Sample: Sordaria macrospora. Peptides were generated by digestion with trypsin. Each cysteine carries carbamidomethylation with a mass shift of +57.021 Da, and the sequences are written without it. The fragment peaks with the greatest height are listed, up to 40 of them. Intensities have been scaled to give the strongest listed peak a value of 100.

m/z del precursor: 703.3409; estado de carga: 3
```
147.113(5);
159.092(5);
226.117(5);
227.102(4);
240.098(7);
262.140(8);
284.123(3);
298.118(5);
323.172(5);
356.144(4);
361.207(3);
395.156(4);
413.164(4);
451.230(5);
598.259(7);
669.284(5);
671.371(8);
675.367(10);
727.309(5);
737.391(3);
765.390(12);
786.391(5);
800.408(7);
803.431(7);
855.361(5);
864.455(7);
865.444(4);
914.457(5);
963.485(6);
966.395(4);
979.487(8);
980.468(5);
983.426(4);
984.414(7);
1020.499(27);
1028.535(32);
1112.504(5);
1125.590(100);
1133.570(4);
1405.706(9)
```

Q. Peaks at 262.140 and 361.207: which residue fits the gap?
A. A gap of 99.067 fits valine (V), residue mass 99.068.

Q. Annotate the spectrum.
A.
1125.590: y11
1028.535: y10
675.367: y7
262.140: y2
598.259: b5
803.431: y8
147.113: y1
855.361: b7
226.117: QP internal
298.118: b2-NH3
727.309: b6
786.391: y8-NH3
451.230: QQPP internal
159.092: W immonium
323.172: QPP internal
914.457: y9-NH3
356.144: PEE internal
966.395: b8-NH3
227.102: PE internal
983.426: b8
413.164: GPEE internal
284.123: GPE internal
361.207: y3

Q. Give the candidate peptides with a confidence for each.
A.
#1 WQGPEEQQPPQQSGGIVDK: 0.99

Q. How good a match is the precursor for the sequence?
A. Using the theoretical m/z of 703.3396, one obtains an error of +1.8 ppm.

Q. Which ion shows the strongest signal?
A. Ion: y11. m/z: 1125.590. Corresponds to the last 11 residues (PPQQSGGIVDK), charge 1+.

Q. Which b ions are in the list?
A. b5, b6, b7 and b8.